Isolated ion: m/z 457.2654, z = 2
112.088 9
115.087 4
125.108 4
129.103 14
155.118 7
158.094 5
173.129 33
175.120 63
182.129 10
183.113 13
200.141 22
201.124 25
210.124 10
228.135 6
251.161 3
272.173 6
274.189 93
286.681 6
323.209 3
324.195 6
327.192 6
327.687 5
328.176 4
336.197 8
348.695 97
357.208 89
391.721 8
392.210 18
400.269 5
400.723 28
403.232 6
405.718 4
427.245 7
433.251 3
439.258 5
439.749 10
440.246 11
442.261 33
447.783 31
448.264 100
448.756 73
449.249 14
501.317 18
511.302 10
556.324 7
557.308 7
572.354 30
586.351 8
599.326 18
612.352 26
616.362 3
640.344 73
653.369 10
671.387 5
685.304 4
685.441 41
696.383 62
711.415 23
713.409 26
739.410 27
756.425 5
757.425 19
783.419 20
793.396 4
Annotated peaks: immonium R-NH3 at 112.088, y1-NH3 at 158.094, a2 at 173.129, y1 at 175.120, b2-H2O at 183.113, b2 at 201.124, y2 at 274.189, y6-NH3(2+) at 348.695, y6(2+) at 357.208, y7-H2O(2+) at 391.721, y7-NH3(2+) at 392.210, y7(2+) at 400.723, y3 at 403.232, precursor-H2O(2+) at 448.264, precursor-NH3(2+) at 448.756, b5 at 511.302, y5-NH3 at 599.326, a6 at 612.352, y5 at 616.362, b6 at 640.344, y6-NH3 at 696.383, a7 at 711.415, y6 at 713.409, b7 at 739.410, y7-NH3 at 783.419
Proposed peptide: LSPGREVR, 0.99
Modified residues: none
Calculated mass: 912.5141 Da
Precursor mass error: +2.3 ppm
Backbone bonds with an ion: 6 of 7
Protein match: Glutamine--tRNA ligase (glnS, A0A8S0VX68)
Position in protein: 414-421
Protein's organism: Acididesulfobacillus acetoxydans
Stretches of unproven order: G4-R5
Probable co-eluting peptide: QVLATKPR, 2+, precursor 456.79. Ions: b2 at 228.135, y2 at 272.173, y3 at 400.269, y4 at 501.317, y5 at 572.354, y6 at 685.441

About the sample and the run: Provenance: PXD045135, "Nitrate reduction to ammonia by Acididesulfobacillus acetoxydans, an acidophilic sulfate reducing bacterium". The sample material stems from Acididesulfobacillus acetoxydans. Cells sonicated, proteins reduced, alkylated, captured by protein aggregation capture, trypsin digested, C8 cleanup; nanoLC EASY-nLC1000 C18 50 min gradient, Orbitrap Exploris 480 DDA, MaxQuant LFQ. The sample: strain: DSM 29876; material: cells; medium: anoxic basal medium with glycerol and yeast extract; time: mid-exponential phase; treatment: sulfate as electron acceptor (20 mM sulfate). The proteins had been digested by trypsin. MS2 spectra: HCD, acquired on Orbitrap Exploris 480.